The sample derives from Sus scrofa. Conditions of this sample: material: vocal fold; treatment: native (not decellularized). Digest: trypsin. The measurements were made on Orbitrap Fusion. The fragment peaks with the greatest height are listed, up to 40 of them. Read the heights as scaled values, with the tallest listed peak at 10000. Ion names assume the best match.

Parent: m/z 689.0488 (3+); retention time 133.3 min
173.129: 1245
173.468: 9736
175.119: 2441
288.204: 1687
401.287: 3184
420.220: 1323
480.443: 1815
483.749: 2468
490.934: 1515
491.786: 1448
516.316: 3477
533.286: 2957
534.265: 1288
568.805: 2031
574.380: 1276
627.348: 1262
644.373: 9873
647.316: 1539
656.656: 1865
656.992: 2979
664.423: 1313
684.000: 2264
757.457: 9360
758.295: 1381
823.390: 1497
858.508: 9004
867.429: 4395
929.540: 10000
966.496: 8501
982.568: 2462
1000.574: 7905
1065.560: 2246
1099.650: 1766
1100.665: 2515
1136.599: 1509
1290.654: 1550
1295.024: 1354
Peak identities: y1 (175.12), y2 (288.20), y3 (401.29), b7++ (483.75), y9-H2O++ (491.79), y4 (516.32), b8++ (533.29), b9++ (568.81), y5-NH3 (627.35), y5 (644.37), y6 (757.46), y7 (858.51), b6 (867.43), y8 (929.54), b7 (966.50), y9-H2O (982.57), y9 (1000.57), b8 (1065.56), y10 (1099.65), b9 (1136.60), b11-H2O (1290.65)
Proposed peptide: LK[Carboxymethyl]QEYFVVAATLQDIIR (moderate, 70%)
Neutral mass: 2064.125 Da